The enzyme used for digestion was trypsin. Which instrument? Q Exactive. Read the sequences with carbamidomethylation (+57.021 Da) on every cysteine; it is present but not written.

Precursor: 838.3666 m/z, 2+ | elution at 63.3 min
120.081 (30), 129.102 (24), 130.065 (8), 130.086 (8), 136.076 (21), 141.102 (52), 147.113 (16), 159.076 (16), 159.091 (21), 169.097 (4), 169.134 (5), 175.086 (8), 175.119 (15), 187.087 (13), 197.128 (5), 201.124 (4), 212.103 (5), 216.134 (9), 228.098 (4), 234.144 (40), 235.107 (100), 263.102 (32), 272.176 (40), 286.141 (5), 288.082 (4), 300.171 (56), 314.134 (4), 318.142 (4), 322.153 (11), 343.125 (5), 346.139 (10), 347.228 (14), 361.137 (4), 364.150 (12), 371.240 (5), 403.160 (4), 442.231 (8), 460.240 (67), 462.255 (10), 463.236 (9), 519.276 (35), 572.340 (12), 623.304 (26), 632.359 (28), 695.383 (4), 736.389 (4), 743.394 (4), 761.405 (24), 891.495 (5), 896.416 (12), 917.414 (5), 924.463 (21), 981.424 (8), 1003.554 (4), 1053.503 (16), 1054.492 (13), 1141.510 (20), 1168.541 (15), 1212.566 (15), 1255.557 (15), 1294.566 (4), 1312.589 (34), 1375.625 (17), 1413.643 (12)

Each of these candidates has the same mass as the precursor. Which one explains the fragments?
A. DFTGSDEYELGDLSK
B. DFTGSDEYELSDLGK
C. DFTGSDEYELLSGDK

It is A, DFTGSDEYELGDLSK. Totals of matched b and y ions: 15 for A, 12 for B and 12 for C.

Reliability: high
Peak assignments: 235.107 [a2]; 234.144 [y2]; 519.276 [y5]; 1312.589 [y12]; 263.102 [b2]; 120.081 [imm. F]; 632.359 [y6]; 129.102 [y1-H2O]; 761.405 [y7]; 924.463 [y8]; 136.076 [imm. Y]; 159.076 [int TG]; 1053.503 [y9]; 147.113 [y1]; 1255.557 [y11]; 1168.541 [y10]; 347.228 [y3]; 1413.643 [y13]; 364.150 [b3]; 462.255 [y4]; 346.139 [b3-H2O]; 216.134 [y2-H2O]; 130.086 [y1-NH3]; 286.141 [int LGD]; 403.160 [b4-H2O]; 361.137 [int TGSD]; 743.394 [y7-H2O]; 1294.566 [y12-H2O]; 201.124 [int LS]